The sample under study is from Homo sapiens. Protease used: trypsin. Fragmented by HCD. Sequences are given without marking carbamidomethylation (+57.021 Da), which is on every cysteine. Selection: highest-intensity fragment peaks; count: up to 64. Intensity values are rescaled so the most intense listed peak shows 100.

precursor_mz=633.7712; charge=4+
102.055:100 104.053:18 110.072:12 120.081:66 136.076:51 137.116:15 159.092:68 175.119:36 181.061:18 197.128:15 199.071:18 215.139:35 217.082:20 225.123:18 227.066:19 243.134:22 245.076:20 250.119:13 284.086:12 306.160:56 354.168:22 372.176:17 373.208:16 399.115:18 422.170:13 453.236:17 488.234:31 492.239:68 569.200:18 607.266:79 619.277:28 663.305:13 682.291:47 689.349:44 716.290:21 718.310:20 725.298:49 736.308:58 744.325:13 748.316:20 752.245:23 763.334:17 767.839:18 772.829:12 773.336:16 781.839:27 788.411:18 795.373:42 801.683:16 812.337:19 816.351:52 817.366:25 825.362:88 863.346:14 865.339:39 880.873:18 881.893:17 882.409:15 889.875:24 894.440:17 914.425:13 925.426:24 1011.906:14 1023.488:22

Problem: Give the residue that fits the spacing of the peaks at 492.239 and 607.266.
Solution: The match is aspartate (D): gap 115.027, residue mass 115.027.

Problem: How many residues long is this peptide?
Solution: A total of 21 residues.

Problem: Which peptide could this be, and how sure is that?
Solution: EN(+0.98)GDESHLPERDSLSEEDWMR [0.99]

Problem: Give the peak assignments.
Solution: 175.12 is y1, 306.16 is y2, 492.24 is y3, 607.27 is y4, 736.31 is y5, 825.36 is y13 2+, 744.33 is y18 3+, 763.33 is y19 3+, 801.68 is y20 3+, 245.08 is b2, 767.84 is y12-H2O 2+, 816.35 is y13-H2O 2+, 227.07 is b2-H2O, 284.09 is b3-H2O, 399.12 is b4-H2O, 752.25 is b7-H2O, 725.30 is b13-H2O 2+, 781.84 is b14-H2O 2+, 889.88 is b16-H2O 2+, 1011.91 is b18-H2O 2+, 102.06 is a1, 217.08 is a2, 104.05 is imm. M, 110.07 is imm. H, 159.09 is imm. W